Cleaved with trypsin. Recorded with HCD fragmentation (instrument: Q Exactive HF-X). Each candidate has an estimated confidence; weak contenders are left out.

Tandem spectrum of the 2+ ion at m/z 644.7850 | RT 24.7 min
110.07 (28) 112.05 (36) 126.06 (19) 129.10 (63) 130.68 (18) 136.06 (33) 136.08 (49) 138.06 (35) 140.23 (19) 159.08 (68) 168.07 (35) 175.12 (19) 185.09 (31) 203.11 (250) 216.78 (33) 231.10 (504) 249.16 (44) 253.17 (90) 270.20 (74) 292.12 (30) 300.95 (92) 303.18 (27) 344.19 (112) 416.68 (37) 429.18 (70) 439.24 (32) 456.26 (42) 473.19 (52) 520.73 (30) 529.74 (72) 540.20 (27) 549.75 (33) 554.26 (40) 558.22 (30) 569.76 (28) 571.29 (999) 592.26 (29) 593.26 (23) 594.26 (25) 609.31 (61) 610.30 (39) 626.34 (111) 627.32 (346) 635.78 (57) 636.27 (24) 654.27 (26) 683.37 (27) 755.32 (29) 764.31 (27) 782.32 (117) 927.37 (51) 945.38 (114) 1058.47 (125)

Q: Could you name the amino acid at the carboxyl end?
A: D = aspartate.

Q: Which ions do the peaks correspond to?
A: 110.07 immonium H | 136.08 immonium Y | 159.08 int TG | 203.11 a2 | 231.10 b2 | 292.12 y3 | 344.19 b3 | 429.18 y4 | 473.19 y8 2+ | 520.73 y9-H2O 2+ | 529.74 y9 2+ | 549.75 b9 2+ | 558.22 y5 | 594.26 y10 2+ | 635.78 parent-H2O 2+ | 636.27 parent-NH3 2+ | 764.31 y7-H2O | 782.32 y7 | 927.37 y8-H2O | 945.38 y8 | 1058.47 y9

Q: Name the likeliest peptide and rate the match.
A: TEIYSHEHTGD (almost certain)

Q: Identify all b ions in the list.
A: b2, b3 and b9.

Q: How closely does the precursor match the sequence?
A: With a calculated m/z of 644.7757, the error comes to +14.5 ppm.

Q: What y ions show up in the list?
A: y3, y4, y5, y7, y8, y9 and y10.